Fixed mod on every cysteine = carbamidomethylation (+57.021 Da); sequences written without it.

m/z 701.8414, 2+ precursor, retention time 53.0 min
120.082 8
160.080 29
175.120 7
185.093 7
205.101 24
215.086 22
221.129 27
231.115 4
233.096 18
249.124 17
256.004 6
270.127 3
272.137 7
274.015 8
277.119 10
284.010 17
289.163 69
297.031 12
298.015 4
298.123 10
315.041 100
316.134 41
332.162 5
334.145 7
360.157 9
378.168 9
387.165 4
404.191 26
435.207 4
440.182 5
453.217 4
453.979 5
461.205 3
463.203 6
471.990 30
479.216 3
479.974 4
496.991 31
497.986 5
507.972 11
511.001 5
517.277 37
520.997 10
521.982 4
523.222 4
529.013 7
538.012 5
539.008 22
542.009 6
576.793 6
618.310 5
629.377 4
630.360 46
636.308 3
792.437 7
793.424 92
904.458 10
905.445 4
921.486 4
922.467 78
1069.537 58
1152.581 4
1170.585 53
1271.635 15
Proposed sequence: MTTFEYLIN[+0.9840]NR
Certainty: confident, 99%
Modifications: deamidation on N9; Error: +6.0 ppm; Matched intensity: 65%; Bonds covered: 10 of 10; Protein's organism: Homo sapiens; Order not shown by the fragments: none
Peak assignments:
793.424: y6
922.467: y7
289.163: y2
1069.537: y8
1170.585: y9
630.360: y5
316.134: b3-H2O
517.277: y4
221.129: internal TF-CO
404.191: y3
205.101: a2
215.086: b2-H2O
233.096: b2
249.124: internal TF
1271.635: y10
904.458: y7-H2O
277.119: internal FE
378.168: internal TFE
360.157: internal TFE-H2O
120.082: immonium F
272.137: y2-NH3
175.120: y1
334.145: b3
576.793: y9-H2O++
463.203: b4-H2O
440.182: internal FEY
905.445: y7-NH3
231.115: internal TF-H2O
387.165: y3-NH3
1152.581: y9-H2O
479.216: internal TTFE

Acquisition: Biological source: Homo sapiens. Enzymatic digestion was performed using trypsin. Fragmentation = HCD.